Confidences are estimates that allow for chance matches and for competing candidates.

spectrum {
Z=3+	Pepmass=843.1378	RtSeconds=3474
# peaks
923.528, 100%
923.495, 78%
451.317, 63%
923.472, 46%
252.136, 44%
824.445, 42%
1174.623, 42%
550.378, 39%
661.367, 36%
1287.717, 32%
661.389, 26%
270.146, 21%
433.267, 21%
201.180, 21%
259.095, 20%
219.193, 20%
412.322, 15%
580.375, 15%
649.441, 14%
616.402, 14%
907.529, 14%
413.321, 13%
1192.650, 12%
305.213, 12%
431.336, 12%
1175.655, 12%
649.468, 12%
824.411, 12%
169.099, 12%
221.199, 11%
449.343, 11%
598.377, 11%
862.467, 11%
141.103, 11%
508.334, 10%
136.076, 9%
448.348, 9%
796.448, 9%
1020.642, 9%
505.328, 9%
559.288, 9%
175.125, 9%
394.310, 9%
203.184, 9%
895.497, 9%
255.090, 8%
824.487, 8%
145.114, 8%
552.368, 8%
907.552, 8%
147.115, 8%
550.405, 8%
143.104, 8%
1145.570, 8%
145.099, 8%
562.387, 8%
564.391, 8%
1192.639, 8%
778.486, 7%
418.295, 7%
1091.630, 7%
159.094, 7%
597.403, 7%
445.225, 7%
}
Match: (itraq8)-QLDYVPATIMALEEVVK(itraq8)
Probability: 0.99
Mods: an iTRAQ 8-plex tag on the N-terminus and an iTRAQ 8-plex tag on K17
Calculated monoisotopic mass: 2526.4229 Da
Matched intensity: 49%
Backbone bonds with an ion: 12 of 16
Observed mass: 2526.392 Da
Explained peaks:
136.076: imm(Y)
252.136: internal-PAT-H2O
270.146: internal-PAT
305.213: intact tag
433.267: b1
451.317: y1
550.378: y2
649.468: y3
661.367: y15 3+
661.389: b3
778.486: y4
796.448: a4
824.445: b4
907.552: y5
923.528: b5
1020.642: y6
1174.623: b8-H2O
1192.650: b8
1287.717: b9-H2O

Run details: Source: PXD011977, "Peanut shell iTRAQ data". Species of origin: Arachis hypogaea. Conditions of this sample: run type: fraction series; material: shell; extract: high-pH reversed-phase peptide fraction; itraq channels: mixed treatment conditions. Digestion: trypsin. Instrument | TripleTOF 5600.